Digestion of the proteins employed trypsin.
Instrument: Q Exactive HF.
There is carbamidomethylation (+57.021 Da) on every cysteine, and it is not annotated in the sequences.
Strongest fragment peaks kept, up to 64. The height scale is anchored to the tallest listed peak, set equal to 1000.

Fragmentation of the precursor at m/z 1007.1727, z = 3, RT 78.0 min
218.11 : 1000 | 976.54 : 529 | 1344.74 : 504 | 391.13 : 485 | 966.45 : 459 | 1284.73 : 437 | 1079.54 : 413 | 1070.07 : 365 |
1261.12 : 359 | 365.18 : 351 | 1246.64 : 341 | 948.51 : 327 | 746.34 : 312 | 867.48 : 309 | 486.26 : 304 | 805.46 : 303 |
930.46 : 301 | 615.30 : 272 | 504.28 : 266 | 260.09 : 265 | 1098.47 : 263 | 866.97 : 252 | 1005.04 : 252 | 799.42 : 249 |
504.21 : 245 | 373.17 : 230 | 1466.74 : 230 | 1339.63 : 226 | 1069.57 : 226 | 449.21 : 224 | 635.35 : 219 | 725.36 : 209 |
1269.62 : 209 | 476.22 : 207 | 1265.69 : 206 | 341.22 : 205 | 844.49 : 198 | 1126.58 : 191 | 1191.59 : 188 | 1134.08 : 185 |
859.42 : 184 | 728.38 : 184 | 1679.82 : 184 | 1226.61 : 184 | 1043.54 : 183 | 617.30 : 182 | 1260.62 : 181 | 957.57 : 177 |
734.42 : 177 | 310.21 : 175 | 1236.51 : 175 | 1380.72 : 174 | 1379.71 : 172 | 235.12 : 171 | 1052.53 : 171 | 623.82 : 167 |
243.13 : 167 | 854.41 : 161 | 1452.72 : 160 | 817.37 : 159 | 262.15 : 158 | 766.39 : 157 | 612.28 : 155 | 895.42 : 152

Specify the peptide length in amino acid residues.
Peptide length = 27 residues.

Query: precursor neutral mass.
Take the m/z, subtract 1.00728, multiply what remains by 3, and you get 3018.496 Da.

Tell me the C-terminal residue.
Residue: glutamine (Q).

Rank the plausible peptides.
MSGDLLELALKLPHVDYIEEDSSVFAQ (confidence 99%)

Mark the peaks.
218.11 [y_2 +AQ]; 365.18 [y_3 +F]; 391.13 [b_4]; 504.21 [b_5 +L]; 617.30 [b_6 +L]; 746.34 [b_7 +E]; 859.42 [b_8 +L]; 930.46 [b_9 +A]; 1043.54 [b_10 +L]; 1284.73 [b_12 +KL]; 866.97 [b_16^2]; 948.51 [b_17^2 +Y]; 1005.04 [b_18^2 +I]; 1069.57 [b_19^2 +E]; 1134.08 [b_20^2 +E]; 1191.59 [b_21^2 +D]; 1226.61 [b_22-NH3^2]; 1269.62 [b_23-H2O^2]; 476.22 [a_5]; 260.09 [int(SGD)]; 373.17 [int(SGDL)]; 449.21 [int(PHVD)]; 612.28 [int(PHVDY)]; 725.36 [int(PHVDYI)]; 867.48 [b_16^2 isotope]; 1070.07 [b_19^2 isotope]

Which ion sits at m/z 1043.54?
Identity of m/z 1043.54: b_10 - the first 10 residues (MSGDLLELAL), charge 1+.

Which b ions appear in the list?
b4, b5, b6, b7, b8, b9, b10, b12, b16, b17, b18, b19, b20 and b21.